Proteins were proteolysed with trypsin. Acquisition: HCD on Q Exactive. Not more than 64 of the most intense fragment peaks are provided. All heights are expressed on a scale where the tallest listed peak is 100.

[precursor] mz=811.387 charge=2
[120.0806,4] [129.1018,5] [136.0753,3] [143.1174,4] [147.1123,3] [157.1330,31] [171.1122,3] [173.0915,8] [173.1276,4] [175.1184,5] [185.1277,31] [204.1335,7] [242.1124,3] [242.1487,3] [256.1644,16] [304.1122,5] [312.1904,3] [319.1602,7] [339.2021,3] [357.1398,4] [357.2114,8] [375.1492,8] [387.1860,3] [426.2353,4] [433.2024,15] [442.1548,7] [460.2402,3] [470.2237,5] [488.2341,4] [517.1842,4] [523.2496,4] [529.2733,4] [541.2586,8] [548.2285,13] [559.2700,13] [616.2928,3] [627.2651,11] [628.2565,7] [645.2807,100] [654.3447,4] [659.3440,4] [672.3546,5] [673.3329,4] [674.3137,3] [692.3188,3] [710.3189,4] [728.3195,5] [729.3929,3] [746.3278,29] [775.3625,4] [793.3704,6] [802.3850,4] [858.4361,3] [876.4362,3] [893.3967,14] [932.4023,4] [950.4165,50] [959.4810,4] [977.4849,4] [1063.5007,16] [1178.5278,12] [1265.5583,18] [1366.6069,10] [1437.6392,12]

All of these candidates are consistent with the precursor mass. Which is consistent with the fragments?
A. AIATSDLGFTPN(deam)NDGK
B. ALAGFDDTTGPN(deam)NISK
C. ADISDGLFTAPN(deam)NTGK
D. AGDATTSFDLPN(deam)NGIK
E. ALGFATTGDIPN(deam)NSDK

Option A. Count the b and y ions that match: 21 for A, 5 for B, 3 for C, 1 for D and 4 for E.

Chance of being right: 0.85
Could also be: AIATSDLGFTPNN(deam)DGK (confidence 0.10)
Fragment assignments (best match): 120.0806: imm(F), 129.1018: y1-H2O, 143.1174: int LG-CO, 147.1123: y1, 157.1330: a2, 171.1122: int LG, 173.0915: int AT, 185.1277: b2, 204.1335: y2, 256.1644: b3, 304.1122: int TSD, 319.1602: y3, 339.2021: b4-H2O, 357.2114: b4, 375.1492: int ATSD, 426.2353: b5-H2O, 433.2024: y4, 442.1548: int PN(deam)ND, 523.2496: y10-H2O²⁺, 541.2586: b6-H2O, 548.2285: y5, 559.2700: b6, 627.2651: y6-H2O, 628.2565: y6-NH3, 645.2807: y6, 654.3447: b7-H2O, 672.3546: b7, 710.3189: y14-H2O²⁺, 728.3195: y7-H2O, 746.3278: y7, 802.3850: precursor-H2O²⁺, 858.4361: b9-H2O, 876.4362: b9, 893.3967: y8, 932.4023: y9-H2O, 950.4165: y9, 959.4810: b10-H2O, 977.4849: b10, 1063.5007: y10, 1178.5278: y11, 1265.5583: y12, 1366.6069: y13, 1437.6392: y14